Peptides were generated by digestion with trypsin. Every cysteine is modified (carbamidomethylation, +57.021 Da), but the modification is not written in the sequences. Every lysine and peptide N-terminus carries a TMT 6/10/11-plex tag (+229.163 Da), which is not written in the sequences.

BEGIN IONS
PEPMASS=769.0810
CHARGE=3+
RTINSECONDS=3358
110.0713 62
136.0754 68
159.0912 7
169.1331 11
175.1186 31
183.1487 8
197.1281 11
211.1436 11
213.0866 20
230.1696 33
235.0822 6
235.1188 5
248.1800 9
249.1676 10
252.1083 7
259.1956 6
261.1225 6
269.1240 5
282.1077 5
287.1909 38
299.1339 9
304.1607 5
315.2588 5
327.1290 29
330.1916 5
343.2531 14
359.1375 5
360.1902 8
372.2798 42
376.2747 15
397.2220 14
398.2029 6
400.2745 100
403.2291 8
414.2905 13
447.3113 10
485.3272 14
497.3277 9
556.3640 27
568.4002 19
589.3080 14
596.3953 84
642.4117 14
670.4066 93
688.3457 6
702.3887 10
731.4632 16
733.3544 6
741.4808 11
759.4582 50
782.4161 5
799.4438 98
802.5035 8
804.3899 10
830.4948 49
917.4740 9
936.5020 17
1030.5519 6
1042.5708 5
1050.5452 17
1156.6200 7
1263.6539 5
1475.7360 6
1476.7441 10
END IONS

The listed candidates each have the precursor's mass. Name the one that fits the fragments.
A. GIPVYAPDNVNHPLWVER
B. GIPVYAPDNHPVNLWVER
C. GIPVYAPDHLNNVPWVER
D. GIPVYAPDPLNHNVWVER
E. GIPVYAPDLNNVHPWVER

A, that is, GIPVYAPDNVNHPLWVER. The b and y ion matches total 18 for A, 15 for B, 13 for C, 13 for D and 13 for E.

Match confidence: very high
Matched peaks: Imm-H = 110.0713; Imm-Y = 136.0754; Imm-W = 159.0912; int PV-CO = 169.1331; y1 = 175.1186; int IP-CO = 183.1487; int PV = 197.1281; int IP = 211.1436; int PD = 213.0866; tag ion = 230.1696; int HP = 235.1188; int NH = 252.1083; a1 = 259.1956; b1 = 287.1909; y2 = 304.1607; int PDN = 327.1290; int PVY = 360.1902; a2 = 372.2798; int PLW = 397.2220; b2 = 400.2745; y3 = 403.2291; b3 = 497.3277; a4 = 568.4002; y4 = 589.3080; b4 = 596.3953; y5 = 702.3887; a5 = 731.4632; b5 = 759.4582; y6-NH3 = 782.4161; y6 = 799.4438; a6 = 802.5035; b6 = 830.4948; y7 = 936.5020; b8 = 1042.5708; y8 = 1050.5452; b9 = 1156.6200; y10 = 1263.6539; y12 = 1475.7360; y12 iso1 = 1476.7441